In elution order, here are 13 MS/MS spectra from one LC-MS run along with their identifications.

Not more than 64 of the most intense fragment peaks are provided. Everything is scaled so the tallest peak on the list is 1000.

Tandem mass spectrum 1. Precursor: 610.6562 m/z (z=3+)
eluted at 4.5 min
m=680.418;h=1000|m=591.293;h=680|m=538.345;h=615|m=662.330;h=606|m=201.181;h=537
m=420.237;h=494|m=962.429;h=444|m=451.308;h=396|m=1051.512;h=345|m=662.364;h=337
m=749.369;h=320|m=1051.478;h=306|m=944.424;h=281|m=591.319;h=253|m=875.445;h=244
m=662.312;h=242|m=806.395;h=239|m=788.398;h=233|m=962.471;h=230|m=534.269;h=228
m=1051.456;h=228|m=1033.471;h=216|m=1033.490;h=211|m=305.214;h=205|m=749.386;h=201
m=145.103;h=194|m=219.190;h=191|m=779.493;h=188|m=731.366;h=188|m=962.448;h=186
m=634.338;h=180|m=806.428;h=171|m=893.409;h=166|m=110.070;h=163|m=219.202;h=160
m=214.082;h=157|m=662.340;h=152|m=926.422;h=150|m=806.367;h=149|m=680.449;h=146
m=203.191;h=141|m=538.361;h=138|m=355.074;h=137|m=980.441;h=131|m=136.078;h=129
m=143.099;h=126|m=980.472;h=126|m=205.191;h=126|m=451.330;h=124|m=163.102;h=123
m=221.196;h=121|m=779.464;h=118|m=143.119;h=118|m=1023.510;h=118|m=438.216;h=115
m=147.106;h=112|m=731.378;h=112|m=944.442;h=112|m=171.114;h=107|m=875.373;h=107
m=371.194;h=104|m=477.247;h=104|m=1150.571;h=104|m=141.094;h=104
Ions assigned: 538.345 y2+ +SK[iTRAQ8plex], 680.418 y4+ +AA, 779.493 y5+ +V, 420.237 b1+ +[iTRAQ8plex]-D, 591.293 b4+ +GGG, 662.340 b5+ +A, 749.369 b6+ +S, 806.395 b7+ +G, 893.409 b8+ +S, 980.472 b9+ +S, 1051.512 b10+ +A, 1150.571 b11+ +V, 731.366 b6-H2O+, 788.398 b7-H2O+, 962.448 b9-H2O+, 1033.490 b10-H2O+, 305.214 intact tag
Plausible peptides:
1. [iTRAQ8plex]-DGGGASGSSAVAASK[iTRAQ8plex], probability 99%
Mods: an iTRAQ 8-plex tag on the N-terminus and an iTRAQ 8-plex tag on K15; Formula: C61[13C]14H128N22[15N]2O28; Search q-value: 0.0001; Order not fixed by the main ion series: S14-K15

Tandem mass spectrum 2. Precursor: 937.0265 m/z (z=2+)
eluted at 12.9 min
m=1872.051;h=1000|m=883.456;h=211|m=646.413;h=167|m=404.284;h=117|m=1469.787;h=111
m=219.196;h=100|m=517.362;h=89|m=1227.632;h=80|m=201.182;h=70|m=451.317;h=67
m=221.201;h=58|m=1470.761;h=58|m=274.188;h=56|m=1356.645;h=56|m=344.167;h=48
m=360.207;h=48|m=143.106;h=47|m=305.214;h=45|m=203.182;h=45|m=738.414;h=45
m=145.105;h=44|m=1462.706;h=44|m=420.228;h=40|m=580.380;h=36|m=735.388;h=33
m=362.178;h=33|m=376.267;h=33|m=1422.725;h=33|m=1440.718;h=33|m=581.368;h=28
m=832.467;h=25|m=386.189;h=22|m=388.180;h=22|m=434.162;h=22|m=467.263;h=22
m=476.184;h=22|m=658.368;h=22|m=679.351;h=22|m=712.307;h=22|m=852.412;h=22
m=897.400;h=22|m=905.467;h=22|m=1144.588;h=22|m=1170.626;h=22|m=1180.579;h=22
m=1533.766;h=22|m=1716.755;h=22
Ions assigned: 451.317 y1+ +K[iTRAQ8plex], 1170.626 y8+, 1227.632 y9+ +G, 1469.787 y11+ +IE, 735.388 y11++, 404.284 b1+ +[iTRAQ8plex]-V, 517.362 b2+ +I, 646.413 b3+ +E, 832.467 b5+ +GE, 1180.579 b9+, 1422.725 b11+ +IE, 305.214 intact tag
Plausible peptides:
1. [iTRAQ8plex]-VIEGESSSSIEK[iTRAQ8plex], probability 99%
Mods: an iTRAQ 8-plex tag on the N-terminus and an iTRAQ 8-plex tag on K12; Formula: C66[13C]14H137N19[15N]2O29; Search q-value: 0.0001; Order not fixed by the main ion series: I10-E11

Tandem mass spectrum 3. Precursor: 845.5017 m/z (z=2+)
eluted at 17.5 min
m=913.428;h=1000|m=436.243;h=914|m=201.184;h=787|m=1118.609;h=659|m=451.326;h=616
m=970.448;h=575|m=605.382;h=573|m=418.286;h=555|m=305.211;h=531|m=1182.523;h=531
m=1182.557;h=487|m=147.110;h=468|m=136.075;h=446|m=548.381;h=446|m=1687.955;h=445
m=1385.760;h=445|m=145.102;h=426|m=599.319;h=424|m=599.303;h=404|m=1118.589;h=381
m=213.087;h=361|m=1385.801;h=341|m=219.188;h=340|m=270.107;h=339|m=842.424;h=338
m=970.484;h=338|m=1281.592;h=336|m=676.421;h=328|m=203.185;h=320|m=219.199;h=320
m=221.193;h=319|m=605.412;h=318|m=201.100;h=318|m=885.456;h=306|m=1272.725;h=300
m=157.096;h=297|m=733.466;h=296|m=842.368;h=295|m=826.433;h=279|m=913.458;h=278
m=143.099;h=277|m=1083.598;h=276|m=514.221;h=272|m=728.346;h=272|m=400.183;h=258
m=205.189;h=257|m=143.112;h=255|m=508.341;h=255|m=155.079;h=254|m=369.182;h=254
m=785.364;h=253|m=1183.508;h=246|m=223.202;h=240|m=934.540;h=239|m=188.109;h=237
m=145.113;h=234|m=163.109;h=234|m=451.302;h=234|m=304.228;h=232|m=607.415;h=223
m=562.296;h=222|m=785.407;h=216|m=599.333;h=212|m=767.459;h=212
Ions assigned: 451.326 y1+ +K[iTRAQ8plex], 508.341 y2+ +G, 607.415 y3+ +V, 1272.725 y10+, 767.459 b4+, 1083.598 b8+
Plausible peptides:
1. [iTRAQ8plex]-ITFTGSTAVGK[iTRAQ8plex], probability 90%
Mods: an iTRAQ 8-plex tag on the N-terminus and an iTRAQ 8-plex tag on K11; Formula: C62[13C]14H128N18[15N]2O22; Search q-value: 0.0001; Order not fixed by the main ion series: T2-T4, G5-A8

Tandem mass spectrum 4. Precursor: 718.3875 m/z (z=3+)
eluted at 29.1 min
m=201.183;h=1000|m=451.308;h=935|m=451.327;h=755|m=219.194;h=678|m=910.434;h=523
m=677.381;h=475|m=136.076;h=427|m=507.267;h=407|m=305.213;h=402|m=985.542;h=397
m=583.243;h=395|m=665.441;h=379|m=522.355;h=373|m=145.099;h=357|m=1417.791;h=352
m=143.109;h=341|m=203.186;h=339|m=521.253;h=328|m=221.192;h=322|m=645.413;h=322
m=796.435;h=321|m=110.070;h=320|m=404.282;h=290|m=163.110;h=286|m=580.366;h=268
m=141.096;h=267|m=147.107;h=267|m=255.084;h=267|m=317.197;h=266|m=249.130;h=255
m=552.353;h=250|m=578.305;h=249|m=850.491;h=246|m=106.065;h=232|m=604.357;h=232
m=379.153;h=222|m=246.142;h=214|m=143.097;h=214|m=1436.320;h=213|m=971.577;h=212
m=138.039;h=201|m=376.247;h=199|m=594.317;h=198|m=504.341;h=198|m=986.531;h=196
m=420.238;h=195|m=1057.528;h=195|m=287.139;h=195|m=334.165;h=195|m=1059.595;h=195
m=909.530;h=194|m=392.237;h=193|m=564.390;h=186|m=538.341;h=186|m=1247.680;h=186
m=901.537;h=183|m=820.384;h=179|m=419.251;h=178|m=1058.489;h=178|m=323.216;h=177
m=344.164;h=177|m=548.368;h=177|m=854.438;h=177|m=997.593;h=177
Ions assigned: 451.327 y1+ +K[iTRAQ8plex], 552.353 y2+ +T, 665.441 y3+ +I, 997.593 y6+ +QGF, 392.237 b1+ +[iTRAQ8plex]-S, 507.267 b2+ +D, 910.434 b6+, 1057.528 b7+ +F, 677.381 y9-H2O++, 305.213 intact tag
Plausible peptides:
1. [iTRAQ8plex]-SDSSTQFVQGFITK[iTRAQ8plex], probability 90%
Mods: an iTRAQ 8-plex tag on the N-terminus and an iTRAQ 8-plex tag on K14; Formula: C82[13C]14H153N23[15N]2O30; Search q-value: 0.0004; Order not fixed by the main ion series: S3-Q6, Q9-F11

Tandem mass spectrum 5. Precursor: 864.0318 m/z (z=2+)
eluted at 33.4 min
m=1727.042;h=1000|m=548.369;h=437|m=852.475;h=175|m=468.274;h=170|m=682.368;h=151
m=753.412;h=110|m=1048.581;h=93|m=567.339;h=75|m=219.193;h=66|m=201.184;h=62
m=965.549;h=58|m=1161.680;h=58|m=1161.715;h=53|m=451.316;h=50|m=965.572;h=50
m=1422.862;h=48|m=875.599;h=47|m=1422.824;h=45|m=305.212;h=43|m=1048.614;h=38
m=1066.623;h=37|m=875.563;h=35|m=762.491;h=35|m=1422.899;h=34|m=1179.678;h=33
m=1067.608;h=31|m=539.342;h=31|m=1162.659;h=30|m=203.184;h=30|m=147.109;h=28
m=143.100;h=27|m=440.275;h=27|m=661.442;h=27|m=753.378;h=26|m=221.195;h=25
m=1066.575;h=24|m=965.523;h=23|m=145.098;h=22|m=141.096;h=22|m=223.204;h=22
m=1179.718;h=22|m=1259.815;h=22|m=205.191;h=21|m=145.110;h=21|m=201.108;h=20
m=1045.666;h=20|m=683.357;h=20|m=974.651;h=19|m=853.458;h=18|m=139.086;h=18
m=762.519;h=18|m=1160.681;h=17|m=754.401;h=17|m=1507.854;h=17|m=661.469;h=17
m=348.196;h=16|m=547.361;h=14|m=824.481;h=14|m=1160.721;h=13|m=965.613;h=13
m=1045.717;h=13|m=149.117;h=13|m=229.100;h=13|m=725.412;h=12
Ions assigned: 451.316 y1+ +K[iTRAQ8plex], 548.369 y2+ +P, 661.442 y3+ +I, 762.491 y4+ +T, 875.599 y5+ +L, 974.651 y6+ +V, 1160.721 y8+ +DA, 468.274 b1+ +[iTRAQ8plex]-Y, 567.339 b2+ +V, 682.368 b3+ +D, 753.412 b4+ +A, 852.475 b5+ +V, 965.572 b6+ +L, 1066.623 b7+ +T, 1179.678 b8+ +I, 1048.614 b7-H2O+, 1161.680 b8-H2O+, 440.275 a1+, 539.342 a2+, 725.412 a4+, 824.481 a5+, 1727.042 p+, 305.212 intact tag
Plausible peptides:
1. [iTRAQ8plex]-YVDAVLTIPK[iTRAQ8plex], probability 99%
Mods: an iTRAQ 8-plex tag on the N-terminus and an iTRAQ 8-plex tag on K10; Formula: C67[13C]14H135N17[15N]2O21; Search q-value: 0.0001; Order not fixed by the main ion series: none

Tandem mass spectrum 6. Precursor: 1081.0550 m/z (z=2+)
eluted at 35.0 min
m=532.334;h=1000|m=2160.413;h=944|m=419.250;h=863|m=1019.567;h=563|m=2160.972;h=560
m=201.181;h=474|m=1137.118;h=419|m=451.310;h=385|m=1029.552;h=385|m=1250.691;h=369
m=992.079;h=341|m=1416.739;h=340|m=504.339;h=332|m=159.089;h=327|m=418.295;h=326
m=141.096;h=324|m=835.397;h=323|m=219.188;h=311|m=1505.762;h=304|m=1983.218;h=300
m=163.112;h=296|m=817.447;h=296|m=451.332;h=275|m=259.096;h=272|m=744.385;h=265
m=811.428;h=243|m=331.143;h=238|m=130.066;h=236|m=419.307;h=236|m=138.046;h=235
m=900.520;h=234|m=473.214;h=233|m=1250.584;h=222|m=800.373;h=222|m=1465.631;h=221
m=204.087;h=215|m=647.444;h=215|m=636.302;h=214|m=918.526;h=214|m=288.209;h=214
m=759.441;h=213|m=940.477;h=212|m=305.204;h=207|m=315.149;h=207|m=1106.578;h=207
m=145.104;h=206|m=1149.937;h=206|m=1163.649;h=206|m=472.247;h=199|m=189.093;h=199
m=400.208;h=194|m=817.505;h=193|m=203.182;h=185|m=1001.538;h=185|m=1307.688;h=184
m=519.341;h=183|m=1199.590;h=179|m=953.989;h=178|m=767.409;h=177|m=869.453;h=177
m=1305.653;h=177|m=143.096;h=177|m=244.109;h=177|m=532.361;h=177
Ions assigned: 419.250 b1+ +[iTRAQ8plex]-N, 532.334 b2+ +L, 918.526 b6+, 1019.567 b7+ +T, 1106.578 b8+ +S, 900.520 b6-H2O+, 1001.538 b7-H2O+, 1505.762 b13-H2O+, 504.339 a2+, 159.089 immonium W
Plausible peptides:
1. [iTRAQ8plex]-NLPSTTTSGSTTASGWAAF, probability 90%
Mods: an iTRAQ 8-plex tag on the N-terminus; Formula: C87[13C]7H145N24[15N]O33; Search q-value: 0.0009; Order not fixed by the main ion series: P3-T6, G9-F19

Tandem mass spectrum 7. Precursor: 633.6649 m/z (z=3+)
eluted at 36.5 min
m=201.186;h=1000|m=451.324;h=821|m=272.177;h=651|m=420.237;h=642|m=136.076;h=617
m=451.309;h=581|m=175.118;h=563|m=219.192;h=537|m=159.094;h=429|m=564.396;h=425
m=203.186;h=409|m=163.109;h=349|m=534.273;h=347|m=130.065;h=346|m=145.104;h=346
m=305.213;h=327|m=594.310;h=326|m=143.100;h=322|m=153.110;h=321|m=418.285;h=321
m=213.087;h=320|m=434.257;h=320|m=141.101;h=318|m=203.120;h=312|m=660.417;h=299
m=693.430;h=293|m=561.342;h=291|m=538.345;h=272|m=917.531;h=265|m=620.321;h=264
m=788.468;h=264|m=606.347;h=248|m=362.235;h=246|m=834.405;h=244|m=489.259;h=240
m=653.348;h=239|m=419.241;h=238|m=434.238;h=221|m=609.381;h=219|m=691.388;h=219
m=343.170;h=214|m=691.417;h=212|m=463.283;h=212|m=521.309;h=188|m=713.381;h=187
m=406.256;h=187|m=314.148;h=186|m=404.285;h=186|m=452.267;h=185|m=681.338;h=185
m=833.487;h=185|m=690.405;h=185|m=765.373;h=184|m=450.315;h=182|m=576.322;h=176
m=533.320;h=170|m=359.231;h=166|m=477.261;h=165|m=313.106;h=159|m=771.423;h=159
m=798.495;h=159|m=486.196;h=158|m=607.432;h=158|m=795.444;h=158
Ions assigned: 175.118 y1+ +R, 561.342 y5+, 660.417 y6+ +V, 788.468 y7+ +Q, 420.237 b1+ +[iTRAQ8plex]-D, 534.273 b2+ +N, 681.338 b3+ +F, 771.423 y7-NH3+, 765.373 b4-NH3+, 653.348 a3+, 305.213 intact tag
Plausible peptides:
1. [iTRAQ8plex]-DNFTSLEQVTTALR, probability 98%
Mods: an iTRAQ 8-plex tag on the N-terminus; Formula: C75[13C]7H135N22[15N]O28; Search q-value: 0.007; Order not fixed by the main ion series: T4-E7, T10-L13

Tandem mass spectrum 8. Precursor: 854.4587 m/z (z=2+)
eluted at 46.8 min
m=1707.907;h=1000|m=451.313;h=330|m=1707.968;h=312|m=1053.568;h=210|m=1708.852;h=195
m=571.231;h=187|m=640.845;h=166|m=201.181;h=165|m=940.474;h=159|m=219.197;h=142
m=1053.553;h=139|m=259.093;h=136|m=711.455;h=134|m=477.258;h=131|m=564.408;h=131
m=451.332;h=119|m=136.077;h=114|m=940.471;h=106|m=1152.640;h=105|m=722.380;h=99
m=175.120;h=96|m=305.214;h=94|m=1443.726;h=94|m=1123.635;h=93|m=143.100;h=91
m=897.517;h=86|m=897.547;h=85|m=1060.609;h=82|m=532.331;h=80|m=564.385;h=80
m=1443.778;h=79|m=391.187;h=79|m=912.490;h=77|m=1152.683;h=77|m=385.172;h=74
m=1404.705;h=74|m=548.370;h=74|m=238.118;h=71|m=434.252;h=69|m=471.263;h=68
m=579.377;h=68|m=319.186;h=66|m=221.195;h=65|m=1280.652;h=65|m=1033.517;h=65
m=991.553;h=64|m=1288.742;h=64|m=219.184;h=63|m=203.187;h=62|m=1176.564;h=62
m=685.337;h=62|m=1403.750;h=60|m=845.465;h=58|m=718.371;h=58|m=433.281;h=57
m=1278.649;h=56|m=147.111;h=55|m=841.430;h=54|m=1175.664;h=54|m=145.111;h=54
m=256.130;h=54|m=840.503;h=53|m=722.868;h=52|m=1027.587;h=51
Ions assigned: 175.120 y1+ +R, 391.187 y3+ +SE, 718.371 y6+ +LVD, 1033.517 y9+ +MAL, 434.252 b1+ +[iTRAQ8plex]-E, 845.465 p-H2O++, 1707.907 p+
Plausible peptides:
1. [iTRAQ8plex]-EQIMALLVDSER, probability 90%
Mods: an iTRAQ 8-plex tag on the N-terminus; Formula: C66[13C]7H126N19[15N]O24S; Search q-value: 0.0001; Order not fixed by the main ion series: Q2-I3, M4-L6, L7-D9, S10-E11

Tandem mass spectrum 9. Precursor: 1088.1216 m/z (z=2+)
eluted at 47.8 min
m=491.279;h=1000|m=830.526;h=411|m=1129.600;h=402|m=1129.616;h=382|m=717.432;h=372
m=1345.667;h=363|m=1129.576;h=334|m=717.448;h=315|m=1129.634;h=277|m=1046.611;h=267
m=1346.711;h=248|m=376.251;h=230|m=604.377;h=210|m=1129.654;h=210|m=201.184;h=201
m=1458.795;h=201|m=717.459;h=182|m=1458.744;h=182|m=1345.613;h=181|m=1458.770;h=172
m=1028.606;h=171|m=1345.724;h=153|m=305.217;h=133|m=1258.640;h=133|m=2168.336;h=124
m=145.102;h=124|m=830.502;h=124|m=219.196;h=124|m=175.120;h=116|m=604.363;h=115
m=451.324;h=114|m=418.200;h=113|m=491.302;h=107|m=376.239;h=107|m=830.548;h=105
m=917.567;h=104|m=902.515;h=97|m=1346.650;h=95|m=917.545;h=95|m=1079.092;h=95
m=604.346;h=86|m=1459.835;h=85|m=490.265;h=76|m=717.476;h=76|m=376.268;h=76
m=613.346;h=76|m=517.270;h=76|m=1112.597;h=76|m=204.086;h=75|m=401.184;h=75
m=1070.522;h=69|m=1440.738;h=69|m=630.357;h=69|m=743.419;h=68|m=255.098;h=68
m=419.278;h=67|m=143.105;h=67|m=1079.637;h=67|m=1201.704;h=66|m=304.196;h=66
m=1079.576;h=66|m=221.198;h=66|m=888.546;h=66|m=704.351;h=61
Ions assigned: 175.120 y1+ +R, 418.200 y3+ +NE, 517.270 y4+ +V, 630.357 y5+ +L, 1129.600 y10+, 1258.640 y11+ +E, 1345.667 y12+ +S, 1458.770 y13+ +I, 376.251 b1+ +[iTRAQ8plex]-A, 491.279 b2+ +D, 604.363 b3+ +I, 717.448 b4+ +L, 830.526 b5+ +I, 917.567 b6+ +S, 1046.611 b7+ +E, 401.184 y3-NH3+, 1112.597 y10-NH3+, 1440.738 y13-H2O+, 1028.606 b7-H2O+, 1079.092 p-H2O++, 1079.576 p-NH3++
Plausible peptides:
1. [iTRAQ8plex]-ADILISEPMGTLLVNER, probability 99%
Mods: an iTRAQ 8-plex tag on the N-terminus; Formula: C88[13C]7H163N24[15N]O30S; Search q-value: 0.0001; Order not fixed by the main ion series: P8-L12, N15-E16

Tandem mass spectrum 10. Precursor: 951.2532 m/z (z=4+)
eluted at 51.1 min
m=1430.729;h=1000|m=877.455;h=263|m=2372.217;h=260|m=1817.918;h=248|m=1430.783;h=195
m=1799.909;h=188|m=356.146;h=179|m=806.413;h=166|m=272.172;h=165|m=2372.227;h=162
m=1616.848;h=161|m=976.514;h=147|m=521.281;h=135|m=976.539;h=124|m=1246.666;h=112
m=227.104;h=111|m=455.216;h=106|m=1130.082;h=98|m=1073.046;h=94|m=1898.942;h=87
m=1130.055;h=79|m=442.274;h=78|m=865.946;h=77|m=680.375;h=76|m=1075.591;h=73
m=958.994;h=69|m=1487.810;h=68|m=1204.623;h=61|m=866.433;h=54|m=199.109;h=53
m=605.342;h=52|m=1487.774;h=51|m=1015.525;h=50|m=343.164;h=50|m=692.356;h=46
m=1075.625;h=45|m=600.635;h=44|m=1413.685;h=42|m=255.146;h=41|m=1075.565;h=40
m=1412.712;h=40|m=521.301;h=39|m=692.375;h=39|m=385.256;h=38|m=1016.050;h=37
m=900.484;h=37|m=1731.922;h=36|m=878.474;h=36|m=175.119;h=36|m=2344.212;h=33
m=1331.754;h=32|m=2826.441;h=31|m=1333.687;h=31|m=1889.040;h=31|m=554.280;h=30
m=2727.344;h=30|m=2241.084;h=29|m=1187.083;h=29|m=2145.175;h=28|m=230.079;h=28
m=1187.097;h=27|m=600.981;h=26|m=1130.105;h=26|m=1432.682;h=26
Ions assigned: 175.119 y1+ +R, 272.172 y2+ +P, 385.256 y3+ +L, 442.274 y4+ +G, 605.342 y5+ +Y, 692.375 y6+ +S, 806.413 y7+ +N, 877.455 y8+ +A, 976.514 y9+ +V, 1075.591 y10+ +V, 1204.623 y11+ +E, 1333.687 y12+ +E, 1430.729 y13+ +P, 2372.217 y22+, 521.281 b2+ +[iTRAQ8plex]-TD, 1246.666 b9+, 680.375 b10++ +L, 1430.783 b11+ +A, 1487.810 b12+ +G, 1616.848 b13+ +E, 865.946 b14++ +N, 1817.918 b15+ +S, 958.994 b16++ +V, 1015.525 b17++ +I, 1073.046 b18++ +D, 1130.082 b19++ +N, 2372.227 b20+ +L, 2727.344 b23+ +PEE, 2826.441 b24+ +V, 255.146 y2-NH3+, 1412.712 y13-H2O+, 1413.685 y13-NH3+, 1799.909 b15-H2O+, 199.109 internal PE-CO, 227.104 internal PE, 230.079 internal DN, 356.146 internal PEE, 554.280 internal PEEVV
Plausible peptides:
1. [iTRAQ8plex]-TDSRPSIANLAGENSVIDNLPEEVVANSYGLPR, probability 99%
Mods: an iTRAQ 8-plex tag on the N-terminus; Formula: C156[13C]7H265N46[15N]O57; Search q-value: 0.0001; Order not fixed by the main ion series: T1-D2, S3-N9

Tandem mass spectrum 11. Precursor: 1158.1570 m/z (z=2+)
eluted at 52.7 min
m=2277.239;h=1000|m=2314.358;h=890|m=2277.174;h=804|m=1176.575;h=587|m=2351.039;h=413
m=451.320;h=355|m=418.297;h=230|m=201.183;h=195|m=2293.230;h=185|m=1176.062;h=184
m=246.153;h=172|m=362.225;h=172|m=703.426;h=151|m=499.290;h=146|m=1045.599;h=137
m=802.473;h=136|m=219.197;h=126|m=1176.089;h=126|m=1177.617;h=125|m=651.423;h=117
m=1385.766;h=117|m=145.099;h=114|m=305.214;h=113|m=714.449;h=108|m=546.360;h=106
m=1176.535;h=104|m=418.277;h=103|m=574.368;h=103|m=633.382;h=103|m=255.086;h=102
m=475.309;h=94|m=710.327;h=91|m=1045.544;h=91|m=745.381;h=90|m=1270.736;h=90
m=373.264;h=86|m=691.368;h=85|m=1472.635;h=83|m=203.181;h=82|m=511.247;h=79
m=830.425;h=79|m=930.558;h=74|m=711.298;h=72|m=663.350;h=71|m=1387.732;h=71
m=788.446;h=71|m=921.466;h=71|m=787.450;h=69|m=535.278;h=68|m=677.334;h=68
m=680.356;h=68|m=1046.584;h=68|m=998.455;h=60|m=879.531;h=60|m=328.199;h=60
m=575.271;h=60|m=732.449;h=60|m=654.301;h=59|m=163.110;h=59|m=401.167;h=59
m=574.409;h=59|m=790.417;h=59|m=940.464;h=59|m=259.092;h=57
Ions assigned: 451.320 y1+ +K[iTRAQ8plex], 651.423 y3+ +TV, 1270.736 y8+, 1385.766 y9+ +D, 418.297 b1+ +[iTRAQ8plex]-L, 475.309 b2+ +G, 703.426 b4+ +VE, 930.558 b6+ +VQ, 1045.599 b7+ +D, 305.214 intact tag
Plausible peptides:
1. [iTRAQ8plex]-LGVEVQDLPFFDTVK[iTRAQ8plex], probability 90%
Mods: an iTRAQ 8-plex tag on the N-terminus and an iTRAQ 8-plex tag on K15; Formula: C94[13C]14H171N23[15N]2O30; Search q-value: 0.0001; Order not fixed by the main ion series: V3-E4, V5-Q6, L8-D12, T13-V14

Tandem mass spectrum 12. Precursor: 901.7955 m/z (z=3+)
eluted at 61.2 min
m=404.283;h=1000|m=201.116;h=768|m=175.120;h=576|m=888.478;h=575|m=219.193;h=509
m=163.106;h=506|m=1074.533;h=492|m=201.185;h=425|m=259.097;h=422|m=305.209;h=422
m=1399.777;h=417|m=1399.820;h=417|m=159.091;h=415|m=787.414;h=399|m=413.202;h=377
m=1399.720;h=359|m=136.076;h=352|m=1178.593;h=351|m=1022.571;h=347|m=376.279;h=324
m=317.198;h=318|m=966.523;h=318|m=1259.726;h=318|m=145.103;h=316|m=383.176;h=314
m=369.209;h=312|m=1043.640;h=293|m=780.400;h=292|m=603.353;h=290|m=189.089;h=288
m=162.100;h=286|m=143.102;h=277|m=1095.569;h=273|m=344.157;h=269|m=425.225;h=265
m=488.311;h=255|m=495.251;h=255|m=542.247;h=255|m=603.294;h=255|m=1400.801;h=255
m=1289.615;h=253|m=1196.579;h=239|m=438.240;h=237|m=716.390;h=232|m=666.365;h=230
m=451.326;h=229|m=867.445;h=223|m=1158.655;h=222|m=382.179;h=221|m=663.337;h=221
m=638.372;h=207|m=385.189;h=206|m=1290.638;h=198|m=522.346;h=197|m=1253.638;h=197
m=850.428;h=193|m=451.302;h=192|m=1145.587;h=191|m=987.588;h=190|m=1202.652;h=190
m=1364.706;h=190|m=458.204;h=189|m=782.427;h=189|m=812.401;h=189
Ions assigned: 175.120 y1+ +R, 603.294 y5+, 716.390 y6+ +L, 787.414 y7+ +A, 888.478 y8+ +T, 1074.533 y9+ +W, 1145.587 y10+ +A, 1289.615 y12+ +SG, 404.283 b1+ +[iTRAQ8plex]-V, 666.365 b3+ +FD, 867.445 b5+ +NS, 966.523 b6+ +V, 1095.569 b7+ +E, 850.428 b5-NH3+, 1178.593 b8-H2O+, 376.279 a1+, 638.372 a3+, 159.091 immonium W
Plausible peptides:
1. [iTRAQ8plex]-VFDNSVETFASGAWTALGNAWR, probability 99%
Mods: an iTRAQ 8-plex tag on the N-terminus; Formula: C116[13C]7H179N32[15N]O36; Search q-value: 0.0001; Order not fixed by the main ion series: F2-D3, N4-S5, T8-A10, S11-G12, G18-W21

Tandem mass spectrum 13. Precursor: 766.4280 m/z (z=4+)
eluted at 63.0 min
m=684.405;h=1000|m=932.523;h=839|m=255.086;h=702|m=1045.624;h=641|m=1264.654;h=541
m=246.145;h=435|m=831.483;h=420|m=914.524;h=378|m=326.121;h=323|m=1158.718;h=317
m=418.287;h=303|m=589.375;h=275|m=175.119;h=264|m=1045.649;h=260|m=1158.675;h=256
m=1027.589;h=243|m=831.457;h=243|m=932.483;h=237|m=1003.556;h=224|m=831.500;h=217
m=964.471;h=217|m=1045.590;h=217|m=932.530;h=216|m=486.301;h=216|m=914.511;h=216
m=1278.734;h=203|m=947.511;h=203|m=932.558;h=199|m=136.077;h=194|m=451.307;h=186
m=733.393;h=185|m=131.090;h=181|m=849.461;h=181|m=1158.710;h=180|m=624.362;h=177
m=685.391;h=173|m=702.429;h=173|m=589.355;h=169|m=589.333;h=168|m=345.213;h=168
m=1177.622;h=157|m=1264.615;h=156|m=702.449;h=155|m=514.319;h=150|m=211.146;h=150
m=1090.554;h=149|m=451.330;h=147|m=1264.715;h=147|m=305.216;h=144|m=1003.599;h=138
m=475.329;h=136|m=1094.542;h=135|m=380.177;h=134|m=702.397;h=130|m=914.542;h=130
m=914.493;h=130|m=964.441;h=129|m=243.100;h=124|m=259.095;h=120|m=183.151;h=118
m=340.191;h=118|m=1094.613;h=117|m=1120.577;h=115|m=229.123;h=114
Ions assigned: 175.119 y1+ +R, 684.405 y6+, 932.523 y8+ +TF, 1003.556 y9+ +A, 1177.622 y11+ +SS, 1264.654 y12+ +S, 589.355 b3+ +[iTRAQ8plex]-IGN, 702.449 b4+ +I, 831.483 b5+ +E, 932.530 b6+ +T, 1045.624 b7+ +L, 1158.710 b8+ +L, 229.123 y4-NH3++, 914.511 y8-H2O+, 914.524 b6-H2O+, 305.216 intact tag
Plausible peptides:
1. [iTRAQ8plex]-IGNIETLLIGSAAGAISSSATFPLEVAR, probability 90%
Mods: an iTRAQ 8-plex tag on the N-terminus; Formula: C129[13C]7H228N35[15N]O43; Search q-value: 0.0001; Order not fixed by the main ion series: I1-N3, I9-I16, T21-F22, P23-A27

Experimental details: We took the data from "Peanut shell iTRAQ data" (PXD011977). Species: Arachis hypogaea. The sample: run type: fraction series; material: shell; extract: high-pH reversed-phase peptide fraction; itraq channels: mixed treatment conditions. Proteins were proteolysed with trypsin. Spectra were acquired on TripleTOF 5600.